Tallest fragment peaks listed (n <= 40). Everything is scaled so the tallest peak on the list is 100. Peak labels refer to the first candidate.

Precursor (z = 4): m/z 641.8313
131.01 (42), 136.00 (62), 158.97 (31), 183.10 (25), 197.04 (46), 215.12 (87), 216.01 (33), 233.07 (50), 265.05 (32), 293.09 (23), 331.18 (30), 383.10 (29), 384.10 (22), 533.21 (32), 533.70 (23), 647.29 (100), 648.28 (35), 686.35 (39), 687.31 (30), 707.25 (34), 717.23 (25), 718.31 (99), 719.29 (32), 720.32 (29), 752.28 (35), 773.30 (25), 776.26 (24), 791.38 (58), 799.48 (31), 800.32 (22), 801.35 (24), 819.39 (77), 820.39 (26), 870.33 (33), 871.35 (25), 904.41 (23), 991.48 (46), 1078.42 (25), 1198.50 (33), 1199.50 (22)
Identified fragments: y3 (331.18) | y5 (533.21) | y6 (647.29) | y7 (718.31) | y8 (819.39) | y8-H2O (801.35) | b4-H2O (383.10) | a2 (215.12) | imm Y (136.00) | y6+i (648.28) | y7+i (719.29) | y8+i (820.39)
Putative peptide: EIGTPIIMHDYLTGGFTANTTLAK (confidence 90%)
Modifications: none | Formula: C115H182N28O36S | Error: -1.2 ppm | Matched intensity: 42% | Backbone bonds with an ion: 5 of 23

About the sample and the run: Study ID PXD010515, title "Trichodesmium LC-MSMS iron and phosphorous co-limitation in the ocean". The sample comes from Trichodesmium erythraeum IMS101. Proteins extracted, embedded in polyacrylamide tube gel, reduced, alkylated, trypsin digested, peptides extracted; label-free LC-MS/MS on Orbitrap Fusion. Recorded for this sample: strain: IMS101. Enzyme used for proteolysis: trypsin. Run on Orbitrap Fusion. Fragment m/z values are accurate only to about 0.5.